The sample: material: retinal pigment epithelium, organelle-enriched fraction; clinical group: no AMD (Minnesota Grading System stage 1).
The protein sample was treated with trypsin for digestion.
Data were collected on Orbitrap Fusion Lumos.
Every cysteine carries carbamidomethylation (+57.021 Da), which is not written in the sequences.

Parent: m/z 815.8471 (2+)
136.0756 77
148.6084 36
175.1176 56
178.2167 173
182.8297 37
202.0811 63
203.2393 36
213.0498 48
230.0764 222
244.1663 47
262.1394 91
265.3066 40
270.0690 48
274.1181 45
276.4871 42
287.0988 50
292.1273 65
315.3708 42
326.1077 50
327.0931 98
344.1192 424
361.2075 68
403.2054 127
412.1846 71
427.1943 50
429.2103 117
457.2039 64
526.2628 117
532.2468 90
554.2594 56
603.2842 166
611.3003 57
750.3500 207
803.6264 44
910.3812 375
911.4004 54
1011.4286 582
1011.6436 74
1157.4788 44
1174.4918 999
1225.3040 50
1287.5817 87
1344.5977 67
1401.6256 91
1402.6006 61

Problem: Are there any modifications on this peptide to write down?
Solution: Negative.

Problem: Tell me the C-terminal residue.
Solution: R (arginine).

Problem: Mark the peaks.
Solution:
y1: 175.12
y3: 403.21
y4: 532.25
y5: 603.28
y6: 750.35
y7: 910.38
y8: 1011.43
y9: 1174.49
y10: 1287.58
y11: 1344.60
y12: 1401.63
b2: 230.08
b3: 287.10
b4: 344.12
b5: 457.20
b2-17: 213.05
b3-17: 270.07
b4-18: 326.11
b4-17: 327.09
a2: 202.08
a5: 429.21
imm Y: 136.08

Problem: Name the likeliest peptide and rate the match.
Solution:
- NDGGIYTCFAENNR (confidence 99%)

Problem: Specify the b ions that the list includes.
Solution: b2, b3, b4 and b5.

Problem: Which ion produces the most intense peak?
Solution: The identity of the m/z 1174.4918 peak is y9: the last 9 residues (YTCFAENNR), charge 1+.

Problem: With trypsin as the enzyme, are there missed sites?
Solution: The peptide contains none.

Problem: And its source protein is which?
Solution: Contactin-1 (CNTN1, Q12860), residues 477 to 490.